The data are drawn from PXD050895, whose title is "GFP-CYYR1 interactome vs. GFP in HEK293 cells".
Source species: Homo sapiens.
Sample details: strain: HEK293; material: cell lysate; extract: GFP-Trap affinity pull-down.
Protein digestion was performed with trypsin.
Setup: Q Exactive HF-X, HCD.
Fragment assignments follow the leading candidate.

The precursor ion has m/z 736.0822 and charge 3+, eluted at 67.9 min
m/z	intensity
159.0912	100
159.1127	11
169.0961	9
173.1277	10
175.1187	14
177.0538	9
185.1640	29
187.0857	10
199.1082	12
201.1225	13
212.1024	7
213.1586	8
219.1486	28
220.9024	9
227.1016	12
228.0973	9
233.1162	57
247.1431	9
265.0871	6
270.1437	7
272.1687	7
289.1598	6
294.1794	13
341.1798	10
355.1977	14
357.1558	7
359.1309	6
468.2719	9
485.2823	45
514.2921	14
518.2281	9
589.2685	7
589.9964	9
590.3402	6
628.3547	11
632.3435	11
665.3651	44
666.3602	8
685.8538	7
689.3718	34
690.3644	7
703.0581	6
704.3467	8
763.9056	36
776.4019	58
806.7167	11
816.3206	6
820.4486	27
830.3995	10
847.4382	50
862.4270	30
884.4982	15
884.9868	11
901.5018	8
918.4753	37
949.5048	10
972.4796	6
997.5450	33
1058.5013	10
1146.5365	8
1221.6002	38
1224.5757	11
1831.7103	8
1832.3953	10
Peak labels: 175.1187 -> y(1), 272.1687 -> y(2), 514.2921 -> y(8)(2+), 628.3547 -> y(10)(2+), 685.8538 -> y(11)(2+), 763.9056 -> y(13)(2+), 820.4486 -> y(14)(2+), 884.4982 -> y(15)(2+), 997.5450 -> y(17)(2+), 665.3651 -> y(17)(3+), 703.0581 -> y(18)(3+), 213.1586 -> b(2), 590.3402 -> b(11)(2+), 185.1640 -> a(2), 355.1977 -> internal PEK, 159.0912 -> imm W
Possible sequences:
* VLPEKLGVDLDAQTWRIPR, 99%
Mods: none | Intensity explained: 34% | Backbone bonds with an ion: 10 of 18 | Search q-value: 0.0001 | Protein's organism: Homo sapiens | Precursor neutral mass: 2205.225 Da